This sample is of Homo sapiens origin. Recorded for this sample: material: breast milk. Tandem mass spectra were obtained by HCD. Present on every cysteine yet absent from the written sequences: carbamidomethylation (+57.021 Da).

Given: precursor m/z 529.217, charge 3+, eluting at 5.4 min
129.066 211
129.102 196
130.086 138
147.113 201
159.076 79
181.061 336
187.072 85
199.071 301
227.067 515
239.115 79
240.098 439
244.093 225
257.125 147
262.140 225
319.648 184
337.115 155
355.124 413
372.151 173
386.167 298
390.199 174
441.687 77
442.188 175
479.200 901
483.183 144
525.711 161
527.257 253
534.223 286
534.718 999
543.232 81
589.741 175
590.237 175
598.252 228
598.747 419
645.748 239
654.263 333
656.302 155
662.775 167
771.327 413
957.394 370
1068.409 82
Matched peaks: y1 +K = 147.11, y2 +D = 262.14, y3 +Q = 390.20, y4 +H = 527.26, y5 +E = 656.30, y6 +D = 771.33, y6++ = 386.17, y8 +GE = 957.39, y8++ = 479.20, y9++ +Q = 543.23, y1-H2O = 129.10, y1-NH3 = 130.09, y5-H2O++ = 319.65, y7-H2O++ = 441.69, y9-H2O++ = 534.22, y9-NH3++ = 534.72, y10-H2O++ = 598.25, y10-NH3++ = 598.75, y11-NH3++ = 662.78, b2-H2O = 227.07, b3-H2O = 355.12, b4-H2O = 483.18, int GE-CO = 159.08, int GE = 187.07, int DQ = 244.09, int QQ = 257.13, int DQQ = 372.15
Top candidate: EDQQQGEDEHQDK
ID confidence: 99%
Mods: none
Molecular formula: C61H92N20O30
Calculated mass: 1584.6288 Da
Backbone bonds with an ion: 8 of 12
Species: Homo sapiens
Observed mass: 1584.629 Da
Order taken from the database: E1-Q4, G6-E7